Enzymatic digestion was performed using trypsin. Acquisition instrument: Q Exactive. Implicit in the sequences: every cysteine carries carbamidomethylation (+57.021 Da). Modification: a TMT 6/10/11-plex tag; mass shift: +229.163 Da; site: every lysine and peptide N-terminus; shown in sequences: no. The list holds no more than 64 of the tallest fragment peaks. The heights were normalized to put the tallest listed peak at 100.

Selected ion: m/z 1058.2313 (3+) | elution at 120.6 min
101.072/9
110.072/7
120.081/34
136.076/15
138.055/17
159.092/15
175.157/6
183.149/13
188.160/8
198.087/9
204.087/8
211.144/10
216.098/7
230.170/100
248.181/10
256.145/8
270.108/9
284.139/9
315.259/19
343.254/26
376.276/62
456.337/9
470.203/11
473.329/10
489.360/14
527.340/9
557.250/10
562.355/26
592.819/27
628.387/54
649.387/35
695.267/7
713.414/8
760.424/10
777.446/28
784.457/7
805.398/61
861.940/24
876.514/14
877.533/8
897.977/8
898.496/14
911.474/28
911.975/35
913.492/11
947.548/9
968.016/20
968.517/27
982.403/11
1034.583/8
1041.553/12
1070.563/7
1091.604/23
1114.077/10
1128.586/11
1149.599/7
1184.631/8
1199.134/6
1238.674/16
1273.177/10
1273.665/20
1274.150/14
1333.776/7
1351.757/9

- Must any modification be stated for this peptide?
  None.

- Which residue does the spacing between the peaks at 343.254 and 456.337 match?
  They sit 113.083 apart, and that matches leucine or isoleucine (L/I) (residue mass 113.084).

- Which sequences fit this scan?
  ILGDMRPGDYFDLVLFGSAVQSWK - confident

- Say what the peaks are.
  - 376.276: y1
- 562.355: y2
- 649.387: y3
- 777.446: y4
- 876.514: y5
- 947.548: y6
- 1034.583: y7
- 1091.604: y8
- 1238.674: y9
- 1351.757: y10
- 343.254: b1
- 456.337: b2
- 628.387: b4
- 1184.631: b9
- 592.819: b9 2+
- 805.398: b12 2+
- 861.940: b13 2+
- 911.474: b14 2+
- 968.016: b15 2+
- 1041.553: b16 2+
- 760.424: y4-NH3
- 1199.134: y19-NH3 2+
- 898.496: b6-NH3
- 315.259: a1
- 198.087: QS-H2O internal
- 216.098: QS internal
- 270.108: PGD internal
- 695.267: PGDYFD internal
- 101.072: immonium Q
- 120.081: immonium F
- 136.076: immonium Y
- 159.092: immonium W
- 230.170: cleaved tag
- 911.975: b14 2+ iso1
- 968.517: b15 2+ iso1

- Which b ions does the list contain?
  b1, b2, b4, b9, b12, b13, b14, b15 and b16.

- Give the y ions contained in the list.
  y1, y2, y3, y4, y5, y6, y7, y8, y9 and y10.

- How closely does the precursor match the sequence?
  Computed m/z 1058.2350, giving -3.5 ppm error.

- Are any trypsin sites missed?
  No missed cleavages.